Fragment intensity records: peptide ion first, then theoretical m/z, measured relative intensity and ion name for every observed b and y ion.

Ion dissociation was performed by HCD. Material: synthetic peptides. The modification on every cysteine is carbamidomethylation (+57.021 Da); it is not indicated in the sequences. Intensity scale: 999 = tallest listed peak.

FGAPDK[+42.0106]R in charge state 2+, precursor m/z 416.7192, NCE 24
m/z:175.119; i:20; ion:y1
m/z:205.097; i:709; ion:b2
m/z:276.134; i:250; ion:b3
m/z:279.156; i:579; ion:y4 2+
m/z:314.674; i:230; ion:y5 2+
m/z:345.224; i:270; ion:y2
m/z:460.251; i:60; ion:y3
m/z:557.304; i:999; ion:y4
m/z:628.341; i:220; ion:y5
m/z:685.363; i:480; ion:y6

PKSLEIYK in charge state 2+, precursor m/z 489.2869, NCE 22
m/z:147.113; i:110; ion:y1
m/z:226.155; i:430; ion:b2
m/z:310.176; i:80; ion:y2
m/z:313.187; i:30; ion:b3
m/z:423.260; i:50; ion:y3
m/z:426.271; i:20; ion:b4
m/z:440.761; i:180; ion:y7 2+
m/z:552.303; i:40; ion:y4
m/z:555.314; i:60; ion:b5
m/z:665.387; i:40; ion:y5
m/z:668.398; i:70; ion:b6
m/z:752.419; i:999; ion:y6
m/z:831.461; i:110; ion:b7
m/z:880.514; i:180; ion:y7

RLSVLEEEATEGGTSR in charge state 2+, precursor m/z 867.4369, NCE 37
m/z:175.119; i:969; ion:y1
m/z:262.151; i:140; ion:y2
m/z:357.224; i:120; ion:b3
m/z:363.199; i:150; ion:y3
m/z:456.293; i:110; ion:b4
m/z:477.242; i:999; ion:y5
m/z:569.377; i:150; ion:b5
m/z:606.284; i:120; ion:y6
m/z:698.420; i:410; ion:b6
m/z:707.332; i:120; ion:y7
m/z:778.369; i:390; ion:y8
m/z:827.462; i:480; ion:b7
m/z:907.412; i:370; ion:y9
m/z:956.505; i:529; ion:b8
m/z:1027.542; i:200; ion:b9
m/z:1036.454; i:380; ion:y10
m/z:1128.589; i:180; ion:b10
m/z:1165.497; i:400; ion:y11
m/z:1257.632; i:490; ion:b11
m/z:1278.581; i:410; ion:y12
m/z:1314.654; i:120; ion:b12
m/z:1464.681; i:400; ion:y14
m/z:1559.755; i:110; ion:b15
m/z:1577.765; i:410; ion:y15

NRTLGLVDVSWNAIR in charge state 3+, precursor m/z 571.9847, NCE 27
m/z:175.119; i:90; ion:y1
m/z:271.151; i:20; ion:b2
m/z:288.203; i:60; ion:y2
m/z:328.198; i:50; ion:b6 2+
m/z:330.185; i:40; ion:y5 2+
m/z:359.240; i:90; ion:y3
m/z:372.199; i:10; ion:b3
m/z:373.701; i:60; ion:y6 2+
m/z:377.732; i:80; ion:b7 2+
m/z:423.235; i:40; ion:y7 2+
m/z:435.246; i:210; ion:b8 2+
m/z:473.283; i:340; ion:y4
m/z:480.749; i:10; ion:y8 2+
m/z:484.780; i:40; ion:b9 2+
m/z:485.283; i:70; ion:b4
m/z:528.296; i:90; ion:b10 2+
m/z:542.305; i:140; ion:b5
m/z:655.389; i:749; ion:b6
m/z:659.362; i:519; ion:y5
m/z:713.875; i:40; ion:b13 2+
m/z:746.394; i:999; ion:y6
m/z:754.457; i:240; ion:b7
m/z:845.463; i:170; ion:y7
m/z:869.484; i:699; ion:b8
m/z:960.490; i:370; ion:y8
m/z:968.552; i:90; ion:b9
m/z:1055.584; i:60; ion:b10
m/z:1059.558; i:30; ion:y9